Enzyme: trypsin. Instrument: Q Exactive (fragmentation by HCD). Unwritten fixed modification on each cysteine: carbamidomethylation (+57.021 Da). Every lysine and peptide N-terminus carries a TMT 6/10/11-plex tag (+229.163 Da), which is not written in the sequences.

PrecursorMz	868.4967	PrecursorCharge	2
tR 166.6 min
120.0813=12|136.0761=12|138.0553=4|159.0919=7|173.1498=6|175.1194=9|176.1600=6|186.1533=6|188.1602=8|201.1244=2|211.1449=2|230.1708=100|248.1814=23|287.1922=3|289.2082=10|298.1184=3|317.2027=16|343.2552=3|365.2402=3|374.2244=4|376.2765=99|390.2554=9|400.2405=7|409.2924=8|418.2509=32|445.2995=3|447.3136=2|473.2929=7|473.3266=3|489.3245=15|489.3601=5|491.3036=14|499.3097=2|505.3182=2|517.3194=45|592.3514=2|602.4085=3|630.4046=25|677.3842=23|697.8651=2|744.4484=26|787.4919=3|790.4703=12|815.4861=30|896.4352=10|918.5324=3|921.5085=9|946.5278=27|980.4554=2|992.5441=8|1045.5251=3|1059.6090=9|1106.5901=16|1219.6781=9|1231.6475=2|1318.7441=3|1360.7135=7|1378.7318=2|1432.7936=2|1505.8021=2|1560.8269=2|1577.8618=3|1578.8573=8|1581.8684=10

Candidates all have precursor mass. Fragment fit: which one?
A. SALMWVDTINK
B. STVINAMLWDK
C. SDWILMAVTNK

B = STVINAMLWDK. Matches (b and y ions) = 4 for A, 18 for B and 3 for C.

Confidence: high
Fragment ions:
- whole tag, 230.17
- y1, 376.28
- b3, 517.32
- b2, 418.25
- b6, 815.49
- b7, 946.53
- b5, 744.45
- b4, 630.40
- y3, 677.38
- y7, 1106.59
- b1, 317.20
- a3, 489.32
- y2, 491.30
- y4, 790.47
- a1, 289.21
- y8, 1219.68
- b8, 1059.61
- a2, 390.26
- y5, 921.51
- y6, 992.54
- imm W, 159.09
- b10, 1360.71
- y2-H2O, 473.29
- b2-H2O, 400.24
- a6, 787.49
- a7, 918.53
- a4, 602.41
- y9, 1318.74
- int. TV, 201.12
- b3-H2O, 499.31